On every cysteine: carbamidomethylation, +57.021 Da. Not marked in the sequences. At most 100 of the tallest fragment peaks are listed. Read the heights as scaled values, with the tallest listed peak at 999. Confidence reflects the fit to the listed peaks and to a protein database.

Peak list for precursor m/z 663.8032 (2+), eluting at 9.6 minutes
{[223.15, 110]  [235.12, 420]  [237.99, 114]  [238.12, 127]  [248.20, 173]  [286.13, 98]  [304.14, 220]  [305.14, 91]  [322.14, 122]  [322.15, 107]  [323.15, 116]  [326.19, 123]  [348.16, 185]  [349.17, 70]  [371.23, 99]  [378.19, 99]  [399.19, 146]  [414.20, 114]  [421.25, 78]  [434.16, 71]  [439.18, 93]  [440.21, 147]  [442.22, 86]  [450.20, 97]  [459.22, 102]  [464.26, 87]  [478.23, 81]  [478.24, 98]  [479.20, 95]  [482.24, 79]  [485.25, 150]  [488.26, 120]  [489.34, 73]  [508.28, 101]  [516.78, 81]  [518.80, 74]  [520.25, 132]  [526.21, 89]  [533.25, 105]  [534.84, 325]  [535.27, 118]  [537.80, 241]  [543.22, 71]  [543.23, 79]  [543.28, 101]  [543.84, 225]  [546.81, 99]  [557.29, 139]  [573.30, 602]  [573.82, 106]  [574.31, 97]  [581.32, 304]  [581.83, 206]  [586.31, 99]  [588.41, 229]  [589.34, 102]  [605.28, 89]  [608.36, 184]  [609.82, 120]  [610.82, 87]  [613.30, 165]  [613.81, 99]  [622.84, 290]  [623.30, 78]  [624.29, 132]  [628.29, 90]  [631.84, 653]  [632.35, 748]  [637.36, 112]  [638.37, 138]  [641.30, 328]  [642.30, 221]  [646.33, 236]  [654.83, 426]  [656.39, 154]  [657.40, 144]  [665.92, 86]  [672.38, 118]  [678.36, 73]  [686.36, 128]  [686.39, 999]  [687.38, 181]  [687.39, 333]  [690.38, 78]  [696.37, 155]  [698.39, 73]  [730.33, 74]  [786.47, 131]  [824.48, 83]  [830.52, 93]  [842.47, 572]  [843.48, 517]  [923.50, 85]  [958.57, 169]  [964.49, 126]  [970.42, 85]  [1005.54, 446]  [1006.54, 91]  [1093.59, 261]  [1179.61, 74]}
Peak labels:
235.12 → b2
304.14 → b3-H2O
322.14 → b3
371.23 → y3
485.25 → b4
546.81 → y10++
573.30 → y5
623.30 → b6-H2O
641.30 → b6
654.83 → prec-H2O++
686.39 → y6
687.38 → y6 iso1
824.48 → y8-H2O
842.47 → y8
1005.54 → y9
1006.54 → y9 iso1
1179.61 → y11
Peptide: M[Oxidation]SSYGVLSDSHK
Posterior probability: 99%
Other contenders: none
Mods: oxidation on M1; Elemental formula: C55H87N15O21S; Bond coverage: 7 of 11; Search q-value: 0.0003; Protein match: Vacuolar morphogenesis protein 6 (VAM6, Q07468); Location: 973-984; Observed mass: 1325.592 Da

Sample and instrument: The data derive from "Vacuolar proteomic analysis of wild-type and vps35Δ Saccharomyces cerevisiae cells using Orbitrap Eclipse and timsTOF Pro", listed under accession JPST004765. The sample material stems from Saccharomyces cerevisiae. The sample: strain: BY4741; material: isolated vacuoles; genotype: wild type; time: stationary phase. The protease used was trypsin. Fragment tolerance: 0.5 m/z.